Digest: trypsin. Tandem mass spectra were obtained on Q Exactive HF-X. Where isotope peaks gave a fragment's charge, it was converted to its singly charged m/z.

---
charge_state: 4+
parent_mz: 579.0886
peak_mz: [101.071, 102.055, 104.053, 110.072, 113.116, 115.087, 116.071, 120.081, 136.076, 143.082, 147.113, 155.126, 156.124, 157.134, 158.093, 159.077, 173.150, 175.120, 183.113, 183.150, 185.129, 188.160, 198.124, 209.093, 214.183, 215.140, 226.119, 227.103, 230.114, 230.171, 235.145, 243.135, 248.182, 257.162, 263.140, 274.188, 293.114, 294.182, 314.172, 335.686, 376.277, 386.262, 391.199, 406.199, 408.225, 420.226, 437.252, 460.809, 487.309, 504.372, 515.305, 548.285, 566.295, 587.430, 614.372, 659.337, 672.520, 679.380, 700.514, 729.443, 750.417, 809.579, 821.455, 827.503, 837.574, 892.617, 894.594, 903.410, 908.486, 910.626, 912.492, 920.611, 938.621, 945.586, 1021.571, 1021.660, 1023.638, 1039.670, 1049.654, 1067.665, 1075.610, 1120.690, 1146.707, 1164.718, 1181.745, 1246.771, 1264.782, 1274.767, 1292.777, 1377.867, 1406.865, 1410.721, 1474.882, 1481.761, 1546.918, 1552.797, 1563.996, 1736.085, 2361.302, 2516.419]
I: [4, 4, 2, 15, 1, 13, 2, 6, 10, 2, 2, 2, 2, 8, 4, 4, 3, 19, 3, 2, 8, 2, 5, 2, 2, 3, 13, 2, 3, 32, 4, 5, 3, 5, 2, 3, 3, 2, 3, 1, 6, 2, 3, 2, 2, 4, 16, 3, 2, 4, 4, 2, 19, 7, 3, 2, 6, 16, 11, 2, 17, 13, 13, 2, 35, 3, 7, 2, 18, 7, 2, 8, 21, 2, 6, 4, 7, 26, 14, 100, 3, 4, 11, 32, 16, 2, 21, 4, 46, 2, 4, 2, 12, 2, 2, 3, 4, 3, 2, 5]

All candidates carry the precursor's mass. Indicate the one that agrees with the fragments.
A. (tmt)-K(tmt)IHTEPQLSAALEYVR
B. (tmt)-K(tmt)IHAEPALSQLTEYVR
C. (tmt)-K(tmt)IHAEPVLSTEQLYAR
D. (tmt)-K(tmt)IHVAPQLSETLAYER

Answer: A ((tmt)-K(tmt)IHTEPQLSAALEYVR).

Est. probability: 99%
Matched peaks:
* 175.12 = y1
* 274.19 = y2
* 437.25 = y3
* 566.30 = y4
* 679.38 = y5
* 750.42 = y6
* 821.46 = y7
* 908.49 = y8
* 1021.57 = y9
* 587.43 = b1
* 700.51 = b2
* 837.57 = b3
* 938.62 = b4
* 1067.67 = b5
* 1164.72 = b6
* 1292.78 = b7
* 158.09 = y1-NH3
* 257.16 = y2-NH3
* 420.23 = y3-NH3
* 548.29 = y4-H2O
* 920.61 = b4-H2O
* 460.81 = b4-H2O++
* 1049.65 = b5-H2O
* 1146.71 = b6-H2O
* 1274.77 = b7-H2O
* 1474.88 = b9-H2O
* 1546.92 = b10-NH3
* 672.52 = a2
* 809.58 = a3
* 910.63 = a4
* 1039.67 = a5
* 1264.78 = a7
* 115.09 = internal AA-CO
* 143.08 = internal AA
* 157.13 = internal AL-CO
* 159.08 = internal SA
* 185.13 = internal AL
* 198.12 = internal PQ-CO
* 209.09 = internal EP-H2O
* 215.14 = internal LE-CO
* 226.12 = internal PQ
* 227.10 = internal EP
* 230.11 = internal SAA
* 235.15 = internal YV-CO
* 243.14 = internal LE
* 263.14 = internal YV
* 293.11 = internal EY
* 314.17 = internal ALE
* 406.20 = internal LEY
* 101.07 = immonium Q
* 102.06 = immonium E
* 110.07 = immonium H
* 136.08 = immonium Y
* 230.17 = tag ion